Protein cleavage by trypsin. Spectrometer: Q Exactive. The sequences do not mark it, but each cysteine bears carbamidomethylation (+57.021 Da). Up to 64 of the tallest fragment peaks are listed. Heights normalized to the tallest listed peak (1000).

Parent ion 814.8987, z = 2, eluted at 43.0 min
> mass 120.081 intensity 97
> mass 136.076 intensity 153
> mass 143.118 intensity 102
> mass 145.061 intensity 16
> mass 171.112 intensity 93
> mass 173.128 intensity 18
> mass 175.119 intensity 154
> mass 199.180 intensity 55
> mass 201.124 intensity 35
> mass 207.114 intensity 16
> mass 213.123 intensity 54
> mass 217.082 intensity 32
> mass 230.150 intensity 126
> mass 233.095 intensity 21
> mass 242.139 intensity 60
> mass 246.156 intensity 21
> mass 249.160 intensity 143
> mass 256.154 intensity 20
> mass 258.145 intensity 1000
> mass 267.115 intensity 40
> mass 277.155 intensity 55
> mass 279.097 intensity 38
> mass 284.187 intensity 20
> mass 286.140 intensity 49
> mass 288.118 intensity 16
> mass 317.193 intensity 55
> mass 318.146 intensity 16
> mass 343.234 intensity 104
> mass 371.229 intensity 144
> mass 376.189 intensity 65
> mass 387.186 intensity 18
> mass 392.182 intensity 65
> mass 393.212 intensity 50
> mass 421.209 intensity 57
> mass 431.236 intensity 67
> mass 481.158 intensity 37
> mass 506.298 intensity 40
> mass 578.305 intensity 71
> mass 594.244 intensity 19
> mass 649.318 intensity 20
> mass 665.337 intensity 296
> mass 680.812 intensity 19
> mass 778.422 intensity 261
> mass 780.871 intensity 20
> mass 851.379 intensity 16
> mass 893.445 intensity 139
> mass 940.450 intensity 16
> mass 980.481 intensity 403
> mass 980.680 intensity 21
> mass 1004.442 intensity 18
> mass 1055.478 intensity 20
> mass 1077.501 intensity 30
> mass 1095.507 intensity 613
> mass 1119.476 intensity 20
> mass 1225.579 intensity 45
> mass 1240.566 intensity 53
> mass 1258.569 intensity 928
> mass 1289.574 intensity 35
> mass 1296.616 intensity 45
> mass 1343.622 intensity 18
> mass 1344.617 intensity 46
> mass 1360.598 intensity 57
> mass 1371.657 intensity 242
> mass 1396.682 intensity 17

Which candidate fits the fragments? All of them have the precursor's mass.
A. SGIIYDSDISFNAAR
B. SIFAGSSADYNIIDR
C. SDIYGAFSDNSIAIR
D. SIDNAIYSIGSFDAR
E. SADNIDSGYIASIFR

Answer: A

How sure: confident
Peak assignments: 120.08 imm F, 136.08 imm Y, 143.12 internal GI-CO, 145.06 b2, 171.11 internal GI, 173.13 internal IS-CO, 175.12 y1, 201.12 internal IS, 230.15 a3, 246.16 y2, 249.16 internal IY-CO, 258.15 b3, 277.16 internal IY, 279.10 internal YD, 317.19 y3, 343.23 a4, 371.23 b4, 392.18 internal IYD, 431.24 y4, 481.16 internal YDSD, 578.31 y5, 649.32 b6, 665.34 y6, 778.42 y7, 851.38 b8, 893.45 y8, 980.48 y9, 1077.50 y10-H2O, 1095.51 y10, 1240.57 y11-H2O, 1258.57 y11, 1371.66 y12